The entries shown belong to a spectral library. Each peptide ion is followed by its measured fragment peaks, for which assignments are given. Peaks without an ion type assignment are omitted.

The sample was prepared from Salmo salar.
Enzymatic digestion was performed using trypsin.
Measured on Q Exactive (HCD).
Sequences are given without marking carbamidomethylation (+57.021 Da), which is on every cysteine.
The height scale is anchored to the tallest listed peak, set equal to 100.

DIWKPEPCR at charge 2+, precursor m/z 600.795
102.0554	6	imm(E)
133.0427	5	imm(C(cam))
158.0918	3	y1-NH3
159.0915	100	imm(W)
175.1189	11	y1
201.1226	31	a2
229.1182	10	b2
258.0917	4	int. PC
315.1804	12	int. WK
393.6984	7	y6++
432.2014	21	y3
658.2971	85	y5
786.3909	11	y6
972.4656	4	y7
973.4653	4	y7 iso1
Probability: 95%

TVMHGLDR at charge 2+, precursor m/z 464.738
104.0532	11	imm(M)
110.0715	29	imm(H)
112.0869	2	imm(R-NH3)
143.1177	2	int. GL-CO
158.0915	3	y1-NH3
171.1129	3	int. GL
173.1282	100	a2
175.1188	36	y1
195.0886	4	int. HG
201.1230	29	b2
241.1114	5	int. MH-CO
269.1063	15	int. MH
273.1186	3	y2-NH3
290.1471	2	y2
299.1586	44	y5++
326.1275	4	int. MHG
332.1649	2	b3
355.6739	1	y6-H2O++
364.6788	15	y6++
403.2312	3	y3
414.2129	2	y7++
423.1981	4	int. HGLD
439.2117	1	int. MHGL
443.2249	2	y4-NH3
455.7295	2	p-H2O++
460.2507	42	y4
579.2971	1	y5-H2O
580.2876	2	y5-NH3
597.3096	32	y5
711.3287	1	y6-NH3
728.3491	30	y6
827.4219	1	y7
Probability: 99%

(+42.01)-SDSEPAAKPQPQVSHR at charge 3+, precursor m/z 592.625
102.0555	11	a1
110.0719	9	imm(H)
130.0502	15	b1
175.1190	25	y1
217.0819	12	a2
227.0663	36	b2-H2O
240.1342	51	int. PAA
245.0779	12	b2
271.1779	6	int. AAK
304.1140	13	a3
314.0988	77	b3-H2O
332.1091	15	b3
362.1963	11	y6++
368.2292	24	int. PAAK
399.2153	10	y3
443.1400	13	b4-H2O
474.7516	11	y8++
498.2780	7	y4
538.8018	9	y9++
574.3260	6	y10++
609.8387	9	y11++
658.3663	68	y12++
723.3903	31	y6
948.5035	100	y8
Probability: 99%

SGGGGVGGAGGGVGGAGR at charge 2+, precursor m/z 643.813
145.0605	5	b2
172.0716	7	int. GGG
175.1186	7	y1
184.0719	5	b3-H2O
202.0818	7	b3
214.1188	3	int. GGV
229.0934	5	int. GGGG
232.1403	9	y2
241.0944	6	b4-H2O
243.1104	3	int. GGAG
259.1035	6	b4
298.1145	40	b5-H2O
303.1774	3	y3
316.1251	23	b5
360.1986	4	y4
387.1988	36	a6
397.1818	14	b6-H2O
415.1922	11	b6
417.2198	22	y5
454.2044	10	b7-H2O
511.2226	5	b8-H2O
573.3079	5	y7
582.2569	6	b9-H2O
630.3336	14	y8
634.8048	7	p-H2O++
687.3537	39	y9
758.3882	17	y10
815.4128	32	y11
855.4011	4	y12-NH3
872.4333	100	y12
Probability: 99%

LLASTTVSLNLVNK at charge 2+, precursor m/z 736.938
129.1025	22	y1-H2O
130.0860	7	y1-NH3
147.1126	8	y1
199.1805	100	a2
227.1752	75	b2
261.1558	26	y2
298.2138	14	b3
315.1664	6	int. SLN
360.2230	9	y3
367.2339	4	b4-H2O
428.2504	6	int. SLNL
473.3080	6	y4
587.3515	11	b6
700.4437	5	y6
787.4684	28	y7
886.5340	11	b9
987.5728	12	y9
1088.6226	9	y10
1175.6642	13	y11
1246.7097	15	y12
Probability: 99%

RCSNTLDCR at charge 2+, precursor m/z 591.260
112.0872	5	imm(R-NH3)
133.0433	4	imm(C(cam))
157.1085	5	y1-H2O
158.0923	5	y1-NH3
175.1188	29	y1
276.0661	2	int. DC
300.1121	3	b2-NH3
317.1377	2	b2
318.1223	8	y2-NH3
335.1494	100	y2
376.1705	2	a3
433.1526	2	y3-NH3
518.2149	2	b4
582.2532	4	p-H2O++
582.7505	17	p-NH3++
619.2581	3	b5
704.3469	2	a6
732.3431	4	b6
830.3499	11	b7-NH3
847.3724	50	b7
865.3849	3	y7
1025.4049	4	y8
Probability: 99%